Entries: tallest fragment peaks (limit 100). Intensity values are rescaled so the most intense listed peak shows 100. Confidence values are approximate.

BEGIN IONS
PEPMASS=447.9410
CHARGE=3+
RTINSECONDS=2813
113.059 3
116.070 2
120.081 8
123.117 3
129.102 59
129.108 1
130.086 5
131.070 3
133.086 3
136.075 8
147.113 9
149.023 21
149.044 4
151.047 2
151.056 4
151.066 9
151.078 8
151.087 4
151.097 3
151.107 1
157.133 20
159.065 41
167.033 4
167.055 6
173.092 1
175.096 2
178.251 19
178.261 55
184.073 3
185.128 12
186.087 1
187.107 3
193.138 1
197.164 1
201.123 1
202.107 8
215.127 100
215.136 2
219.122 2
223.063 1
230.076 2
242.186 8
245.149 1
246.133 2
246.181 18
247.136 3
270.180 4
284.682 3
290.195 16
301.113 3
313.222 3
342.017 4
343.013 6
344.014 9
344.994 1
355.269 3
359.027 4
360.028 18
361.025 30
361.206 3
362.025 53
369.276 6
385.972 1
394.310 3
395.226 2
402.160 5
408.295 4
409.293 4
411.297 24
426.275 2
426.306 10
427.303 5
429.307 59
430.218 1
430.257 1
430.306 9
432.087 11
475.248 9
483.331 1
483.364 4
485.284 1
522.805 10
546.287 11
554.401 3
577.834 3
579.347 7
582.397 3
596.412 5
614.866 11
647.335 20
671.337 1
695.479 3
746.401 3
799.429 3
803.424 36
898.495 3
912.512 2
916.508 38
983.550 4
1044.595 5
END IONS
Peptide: IALKLGVTANDVK
How sure: confident
Other candidates: n/a
Elemental formula: C60H108N16O18; Mass error: -1.2 ppm; Share of listed intensity explained: 34%; Bonds covered: 12 of 12; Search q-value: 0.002; From protein: Malate dehydrogenase, cytoplasmic (MDH1, P40925); Location: 167-179; Neutral mass: 1340.801 Da
Interpreted peaks: 129.102 = y1-H2O, 916.508 = y9, 803.424 = y8, 157.133 = a2, 647.335 = y6, 246.181 = y2, 290.195 = b6-NH3 2+, 185.128 = b2, 546.287 = y5, 614.866 = y12 2+, 522.805 = y10 2+, 426.306 = b4, 147.113 = y1, 475.248 = y4, 579.347 = y11 2+, 130.086 = y1-NH3, 1044.595 = y10, 596.412 = b6, 402.160 = internal TAND, 270.180 = internal LGV, 408.295 = b4-H2O, 898.495 = y9-H2O, 746.401 = y7, 695.479 = b7, 355.269 = internal LKL, 361.206 = y3, 313.222 = internal ALK, 301.113 = internal AND

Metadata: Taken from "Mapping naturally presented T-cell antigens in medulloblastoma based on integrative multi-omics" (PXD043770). The sample material stems from Homo sapiens. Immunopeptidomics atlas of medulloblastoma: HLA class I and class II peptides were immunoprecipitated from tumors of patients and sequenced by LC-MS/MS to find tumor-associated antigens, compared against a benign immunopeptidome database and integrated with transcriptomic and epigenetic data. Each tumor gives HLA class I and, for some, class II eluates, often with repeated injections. These peptides were analyzed without prior protease digestion. Acquisition details: instrument Orbitrap Fusion Lumos, fragmentation HCD.